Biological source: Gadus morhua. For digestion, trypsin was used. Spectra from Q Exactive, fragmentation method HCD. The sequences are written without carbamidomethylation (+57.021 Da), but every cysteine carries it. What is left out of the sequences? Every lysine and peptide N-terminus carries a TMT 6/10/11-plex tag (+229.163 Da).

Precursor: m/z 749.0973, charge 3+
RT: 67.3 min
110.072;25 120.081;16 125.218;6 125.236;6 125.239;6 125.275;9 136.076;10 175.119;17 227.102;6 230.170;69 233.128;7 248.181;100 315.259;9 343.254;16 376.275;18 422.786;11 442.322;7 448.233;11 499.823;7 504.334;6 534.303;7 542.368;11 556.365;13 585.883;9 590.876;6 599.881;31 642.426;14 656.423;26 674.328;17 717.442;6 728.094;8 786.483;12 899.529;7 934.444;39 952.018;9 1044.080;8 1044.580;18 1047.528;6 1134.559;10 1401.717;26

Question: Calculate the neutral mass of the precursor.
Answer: 2244.270 Da, found by subtracting 1.00728 from the m/z and multiplying the difference by 3.

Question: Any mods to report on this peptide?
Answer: No modification to report.

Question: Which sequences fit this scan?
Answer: LSGKPGLSLPYPELCR
Assignment confidence: 99%

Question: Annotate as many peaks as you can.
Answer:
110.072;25 [?] 120.081;16 [?] 125.218;6 [?] 125.236;6 [?] 125.239;6 [?] 125.275;9 [?] 136.076;10 [imm(Y)] 175.119;17 [y1] 227.102;6 [internal PE] 230.170;69 [cleaved tag] 233.128;7 [?] 248.181;100 [?] 315.259;9 [a1] 343.254;16 [b1] 376.275;18 [?] 422.786;11 [b4^2] 442.322;7 [?] 448.233;11 [y3] 499.823;7 [b6^2] 504.334;6 [?] 534.303;7 [?] 542.368;11 [?] 556.365;13 [b7^2] 585.883;9 [?] 590.876;6 [b8-H2O^2] 599.881;31 [b8^2] 642.426;14 [?] 656.423;26 [b9^2] 674.328;17 [y5] 717.442;6 [?] 728.094;8 [?] 786.483;12 [b11^2] 899.529;7 [b13^2] 934.444;39 [y7] 952.018;9 [y15^2] 1044.080;8 [?] 1044.580;18 [?] 1047.528;6 [y8] 1134.559;10 [y9] 1401.717;26 [y12]

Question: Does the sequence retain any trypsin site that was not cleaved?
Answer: No missed sites.

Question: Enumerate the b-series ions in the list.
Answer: b1, b4, b6, b7, b8, b9, b11 and b13.

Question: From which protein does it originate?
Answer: Protein-lysine N-trimethyltransferase SMYD5 (smyd5, A0A8C4ZR83), residues 86 to 101.